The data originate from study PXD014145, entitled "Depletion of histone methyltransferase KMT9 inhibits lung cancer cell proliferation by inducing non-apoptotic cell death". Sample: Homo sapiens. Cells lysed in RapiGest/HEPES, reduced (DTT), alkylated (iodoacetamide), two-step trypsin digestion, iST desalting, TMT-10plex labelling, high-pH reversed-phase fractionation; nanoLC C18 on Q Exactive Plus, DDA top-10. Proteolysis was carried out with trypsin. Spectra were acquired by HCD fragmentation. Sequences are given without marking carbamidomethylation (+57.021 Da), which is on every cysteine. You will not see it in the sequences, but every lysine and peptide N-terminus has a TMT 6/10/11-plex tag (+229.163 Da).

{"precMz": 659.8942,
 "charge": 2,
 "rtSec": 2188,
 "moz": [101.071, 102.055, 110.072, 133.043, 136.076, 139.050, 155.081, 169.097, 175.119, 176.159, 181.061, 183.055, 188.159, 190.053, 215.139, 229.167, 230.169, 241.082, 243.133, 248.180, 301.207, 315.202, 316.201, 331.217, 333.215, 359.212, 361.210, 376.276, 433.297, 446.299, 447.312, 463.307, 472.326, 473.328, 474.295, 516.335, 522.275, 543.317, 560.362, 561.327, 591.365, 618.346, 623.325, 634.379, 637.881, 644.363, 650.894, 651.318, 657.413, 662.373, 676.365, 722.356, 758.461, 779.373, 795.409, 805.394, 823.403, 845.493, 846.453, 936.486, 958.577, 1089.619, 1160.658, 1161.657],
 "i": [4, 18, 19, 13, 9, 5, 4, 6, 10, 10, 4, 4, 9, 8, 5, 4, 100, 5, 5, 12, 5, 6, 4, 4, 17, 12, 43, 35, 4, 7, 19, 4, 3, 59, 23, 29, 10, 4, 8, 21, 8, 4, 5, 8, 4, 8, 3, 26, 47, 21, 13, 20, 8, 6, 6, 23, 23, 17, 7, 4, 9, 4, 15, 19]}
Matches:
- MISTPSPK (0.99)
Formula: C53[13C]8H105N11[15N]2O16S | Monoisotopic mass: 1317.7732 Da | Precursor error: +0.5 ppm | Explained intensity: 51% | Source protein: Nuclear cap-binding protein subunit 3 (NCBP3, Q53F19) | Location: 410-417 | Measured neutral mass: 1317.774 Da | Order not shown by the fragments: none
Fragment assignments: 376.276 y1 | 473.328 y2 | 560.362 y3 | 657.413 y4 | 758.461 y5 | 845.493 y6 | 958.577 y7 | 361.210 b1 | 474.295 b2 | 561.327 b3 | 662.373 b4 | 846.453 b6 | 543.317 b3-18 | 644.363 b4-18 | 333.215 a1 | 446.299 a2 | 634.379 a4 | 650.894 parent-18^2+ | 230.169 whole tag